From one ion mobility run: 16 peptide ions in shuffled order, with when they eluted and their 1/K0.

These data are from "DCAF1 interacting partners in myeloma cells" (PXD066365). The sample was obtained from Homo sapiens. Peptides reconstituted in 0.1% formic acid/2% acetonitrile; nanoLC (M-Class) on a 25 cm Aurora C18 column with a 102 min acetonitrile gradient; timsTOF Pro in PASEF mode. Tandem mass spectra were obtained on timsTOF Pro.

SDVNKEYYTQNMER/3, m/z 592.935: 43.2 min, 1/K0 0.803
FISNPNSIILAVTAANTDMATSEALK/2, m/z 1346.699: 108.9 min, 1/K0 1.394
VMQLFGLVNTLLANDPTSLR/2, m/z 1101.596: 116.2 min, 1/K0 1.239
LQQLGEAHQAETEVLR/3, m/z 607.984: 59.8 min, 1/K0 0.817
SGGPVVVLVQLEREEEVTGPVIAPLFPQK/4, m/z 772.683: 111.8 min, 1/K0 1.048
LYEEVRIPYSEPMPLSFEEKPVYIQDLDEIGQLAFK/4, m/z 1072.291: 112.2 min, 1/K0 1.072
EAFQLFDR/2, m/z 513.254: 76.0 min, 1/K0 0.820
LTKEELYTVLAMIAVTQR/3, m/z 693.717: 107.5 min, 1/K0 0.973
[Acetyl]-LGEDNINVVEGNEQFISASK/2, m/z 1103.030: 85.7 min, 1/K0 1.222
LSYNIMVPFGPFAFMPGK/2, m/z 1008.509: 114.2 min, 1/K0 1.175
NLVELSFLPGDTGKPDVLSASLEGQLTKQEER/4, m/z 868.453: 102.2 min, 1/K0 1.102
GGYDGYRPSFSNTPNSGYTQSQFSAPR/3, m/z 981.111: 73.5 min, 1/K0 0.992
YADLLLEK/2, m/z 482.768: 66.2 min, 1/K0 0.820
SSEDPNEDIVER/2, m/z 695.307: 44.1 min, 1/K0 0.933
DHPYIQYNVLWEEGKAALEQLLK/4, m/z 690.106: 114.6 min, 1/K0 0.928
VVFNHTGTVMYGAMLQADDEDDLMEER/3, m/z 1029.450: 95.3 min, 1/K0 1.030